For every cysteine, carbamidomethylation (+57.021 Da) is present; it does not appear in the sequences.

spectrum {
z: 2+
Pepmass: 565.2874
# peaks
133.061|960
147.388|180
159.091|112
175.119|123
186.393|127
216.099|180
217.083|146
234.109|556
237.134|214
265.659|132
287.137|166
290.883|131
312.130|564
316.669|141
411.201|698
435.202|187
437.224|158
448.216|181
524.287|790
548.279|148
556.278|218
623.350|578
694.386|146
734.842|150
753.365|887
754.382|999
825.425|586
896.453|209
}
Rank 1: SSHVIVMAATN
How sure: 99%
Modified residues: none
Theoretical neutral mass: 1128.5597 Da
Precursor mass error: +0.4 ppm
Explained intensity: 71%
Cleavages seen: 8 of 10
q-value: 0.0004
Termini: one end was not made by the enzyme
Residues the ladder does not order: S1-H3
Annotated peaks: 754.382 (b_7), 133.061 (y_1), 524.287 (b_5), 411.201 (b_4), 825.425 (b_8), 623.350 (b_6), 312.130 (b_3), 234.109 (y_2), 556.278 (p-H2O++), 237.134 (internal HV), 896.453 (b_9), 216.099 (y_2-H2O), 287.137 (y_3-H2O), 217.083 (y_2-NH3)

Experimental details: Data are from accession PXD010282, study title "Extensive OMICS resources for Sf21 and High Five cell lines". The study's record names Spodoptera frugiperda and Trichoplusia ni. Sample details: strain: High Five; material: cells; extract: tryptic peptides, high pH reversed-phase prefractionated; method: MaxQuant Andromeda peak list, HCD FTMS. Peptides were generated by digestion with trypsin. Peaks come from MaxQuant's processed lists, in which most multiply charged fragments are given as 1+.